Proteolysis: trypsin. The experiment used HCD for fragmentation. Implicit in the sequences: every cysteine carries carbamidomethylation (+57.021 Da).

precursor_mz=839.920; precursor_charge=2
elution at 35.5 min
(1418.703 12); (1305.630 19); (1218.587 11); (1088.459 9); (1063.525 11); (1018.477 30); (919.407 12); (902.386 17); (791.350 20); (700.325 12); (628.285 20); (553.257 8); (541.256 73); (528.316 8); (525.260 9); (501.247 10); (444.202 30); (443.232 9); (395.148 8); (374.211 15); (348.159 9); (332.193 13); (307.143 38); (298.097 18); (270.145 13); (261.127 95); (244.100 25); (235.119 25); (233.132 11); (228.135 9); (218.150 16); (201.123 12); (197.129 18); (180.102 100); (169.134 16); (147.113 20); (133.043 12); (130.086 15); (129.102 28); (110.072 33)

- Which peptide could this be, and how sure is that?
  {"LM[Oxidation]ISSIVQYSPHCK": 0.99}

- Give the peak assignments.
  110.072 Imm-H
129.102 y1-H2O
130.086 y1-NH3
133.043 Imm-C(cam)
147.113 y1
197.129 b2-CH4SO
201.123 int(IS)
228.135 int(VQ)
233.132 a2
235.119 int(PH)
261.127 b2
298.097 int(HC)
307.143 y2
348.159 int(M[Oxidation]IS)
374.211 b3
395.148 int(PHC)
443.232 b4-H2O
444.202 y3
541.256 y4
628.285 y5
791.350 y6
902.386 y7-NH3
919.407 y7
1018.477 y8
1218.587 y10
1305.630 y11
1418.703 y12

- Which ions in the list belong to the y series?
  y1, y2, y3, y4, y5, y6, y7, y8, y10, y11 and y12.